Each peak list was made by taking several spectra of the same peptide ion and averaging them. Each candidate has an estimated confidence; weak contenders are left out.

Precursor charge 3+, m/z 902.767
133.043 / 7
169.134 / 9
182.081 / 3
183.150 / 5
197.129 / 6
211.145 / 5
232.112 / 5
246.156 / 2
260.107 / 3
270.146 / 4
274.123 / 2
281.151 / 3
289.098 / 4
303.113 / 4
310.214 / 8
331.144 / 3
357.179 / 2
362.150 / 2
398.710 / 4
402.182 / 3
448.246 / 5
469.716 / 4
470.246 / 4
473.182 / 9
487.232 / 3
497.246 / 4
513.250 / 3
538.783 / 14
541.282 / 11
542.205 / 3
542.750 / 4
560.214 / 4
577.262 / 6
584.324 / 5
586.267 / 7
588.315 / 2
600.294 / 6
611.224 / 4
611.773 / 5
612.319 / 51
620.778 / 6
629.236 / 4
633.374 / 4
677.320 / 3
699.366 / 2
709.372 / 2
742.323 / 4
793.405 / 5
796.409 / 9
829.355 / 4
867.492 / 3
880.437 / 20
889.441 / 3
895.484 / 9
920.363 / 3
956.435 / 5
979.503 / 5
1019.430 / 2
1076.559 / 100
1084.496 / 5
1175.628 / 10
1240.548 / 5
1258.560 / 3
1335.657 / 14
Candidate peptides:
1. PIVC[Carbamidomethyl]AAPSC[Carbamidomethyl]QSSLC[Carbamidomethyl]VPVSC[Carbamidomethyl]RPVVY | 0.99
Formula: C115H188N32O35S4
From protein: Keratin-associated protein 12-2 (KRTAP12-2, P59991)
Protein positions: 92-115
Residues the ladder does not order: P1-I2, R20-V22
Peaks accounted for:
133.043 / 7 "immonium C(cam)"
169.134 / 9 "int VP-CO"
182.081 / 3 "y1"
183.150 / 5 "a2"
197.129 / 6 "int VP"
211.145 / 5 "b2"
232.112 / 5 "int VC[Carbamidomethyl]-CO"
246.156 / 2 "none"
260.107 / 3 "int VC[Carbamidomethyl]"
270.146 / 4 "none"
274.123 / 2 "int LC[Carbamidomethyl]"
281.151 / 3 "y2"
289.098 / 4 "int C[Carbamidomethyl]Q"
303.113 / 4 "int C[Carbamidomethyl]AA"
310.214 / 8 "b3"
331.144 / 3 "int VC[Carbamidomethyl]A"
357.179 / 2 "none"
362.150 / 2 "none"
398.710 / 4 "none"
402.182 / 3 "int VC[Carbamidomethyl]AA"
448.246 / 5 "none"
469.716 / 4 "none"
470.246 / 4 "b4"
473.182 / 9 "int PSC[Carbamidomethyl]Q"
487.232 / 3 "none"
497.246 / 4 "none"
513.250 / 3 "none"
538.783 / 14 "y9 2+"
541.282 / 11 "b5"
542.205 / 3 "none"
542.750 / 4 "none"
560.214 / 4 "int PSC[Carbamidomethyl]QS"
577.262 / 6 "none"
584.324 / 5 "a6"
586.267 / 7 "none"
588.315 / 2 "y10 2+"
600.294 / 6 "int PVSC[Carbamidomethyl]R"
611.224 / 4 "none"
611.773 / 5 "none"
612.319 / 51 "b6"
620.778 / 6 "none"
629.236 / 4 "none"
633.374 / 4 "y5"
677.320 / 3 "none"
699.366 / 2 "none"
709.372 / 2 "b7"
742.323 / 4 "none"
793.405 / 5 "y6"
796.409 / 9 "b8"
829.355 / 4 "none"
867.492 / 3 "none"
880.437 / 20 "y7"
889.441 / 3 "none"
895.484 / 9 "none"
920.363 / 3 "none"
956.435 / 5 "b9"
979.503 / 5 "y8"
1019.430 / 2 "none"
1076.559 / 100 "y9"
1084.496 / 5 "b10"
1175.628 / 10 "y10"
1240.548 / 5 "b12-H2O"
1258.560 / 3 "b12"
1335.657 / 14 "y11"

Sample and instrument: Organism of origin: Homo sapiens. Fragmentation by HCD.